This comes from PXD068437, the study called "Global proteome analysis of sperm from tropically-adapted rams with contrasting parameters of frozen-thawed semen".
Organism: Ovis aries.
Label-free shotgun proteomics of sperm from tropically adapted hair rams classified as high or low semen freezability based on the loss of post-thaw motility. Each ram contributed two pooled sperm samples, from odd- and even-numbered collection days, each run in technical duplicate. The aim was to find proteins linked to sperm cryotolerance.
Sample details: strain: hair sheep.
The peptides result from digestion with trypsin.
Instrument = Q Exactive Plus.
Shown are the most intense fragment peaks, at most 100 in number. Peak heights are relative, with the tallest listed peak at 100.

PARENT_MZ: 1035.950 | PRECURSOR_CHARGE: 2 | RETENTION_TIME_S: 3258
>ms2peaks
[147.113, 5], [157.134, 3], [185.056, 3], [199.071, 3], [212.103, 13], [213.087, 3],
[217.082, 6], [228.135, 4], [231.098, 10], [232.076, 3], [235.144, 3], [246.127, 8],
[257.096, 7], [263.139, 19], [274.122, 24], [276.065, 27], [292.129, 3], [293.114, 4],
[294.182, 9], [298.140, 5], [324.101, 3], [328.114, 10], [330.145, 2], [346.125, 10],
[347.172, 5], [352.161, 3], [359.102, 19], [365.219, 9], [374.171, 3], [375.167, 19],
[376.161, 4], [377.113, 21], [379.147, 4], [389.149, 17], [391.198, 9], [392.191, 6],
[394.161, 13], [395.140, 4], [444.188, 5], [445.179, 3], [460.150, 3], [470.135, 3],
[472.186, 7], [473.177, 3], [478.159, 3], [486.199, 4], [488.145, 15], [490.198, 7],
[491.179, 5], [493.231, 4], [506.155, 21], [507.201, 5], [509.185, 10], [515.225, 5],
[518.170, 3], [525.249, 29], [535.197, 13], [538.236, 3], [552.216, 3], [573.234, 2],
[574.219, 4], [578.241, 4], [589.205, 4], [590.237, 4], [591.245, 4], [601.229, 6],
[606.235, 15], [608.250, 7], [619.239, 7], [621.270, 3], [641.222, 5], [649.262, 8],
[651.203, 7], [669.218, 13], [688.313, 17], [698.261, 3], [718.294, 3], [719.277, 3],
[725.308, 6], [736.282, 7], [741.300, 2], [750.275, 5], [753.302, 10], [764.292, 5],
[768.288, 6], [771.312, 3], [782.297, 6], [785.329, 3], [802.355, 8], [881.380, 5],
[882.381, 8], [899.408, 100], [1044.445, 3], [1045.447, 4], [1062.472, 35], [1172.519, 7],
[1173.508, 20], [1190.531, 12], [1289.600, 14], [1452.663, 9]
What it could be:
#1 IC(cam)DTEYVQYPNYC(cam)AFK [almost certain]
Chemical formula: C93H131N21O29S2
Calculated mass: 2069.8863 Da
Bond coverage: 14 of 15
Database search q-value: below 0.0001
Order not fixed by the main ion series: I1-C2
Marked peaks:
899.41 y7
1062.47 y8
525.25 y4
276.07 internal C(cam)D
274.12 b2
506.16 internal C(cam)DTE
377.11 internal C(cam)DT
1173.51 y9-17
359.10 internal C(cam)DT-18
263.14 internal YV
375.17 internal YPN
389.15 b3
688.31 y5
606.24 internal PNYC(cam)A
1289.60 y10
212.10 internal PN
394.16 internal TEY
535.20 internal PNYC(cam)
1190.53 y9
509.19 internal DTEY
231.10 internal TE
328.11 internal DTE-18
346.13 internal DTE
753.30 internal PNYC(cam)AF
294.18 y2
1452.66 y11
365.22 y3
391.20 internal YVQ
882.38 y7-17
246.13 a2
802.36 y6
490.20 b4
619.24 b5
472.19 b4-18
601.23 b5-18
782.30 b6
217.08 internal DT
764.29 b6-18
147.11 y1
293.11 internal EY
591.25 a5
379.15 internal C(cam)AF
228.14 internal VQ
395.14 internal YC(cam)A
493.23 internal TEYV
1045.45 y8-17
235.14 internal YV-28
232.08 internal C(cam)A
199.07 internal DT-18
785.33 y6-17
324.10 internal YC(cam)
292.13 internal QY
213.09 internal TE-18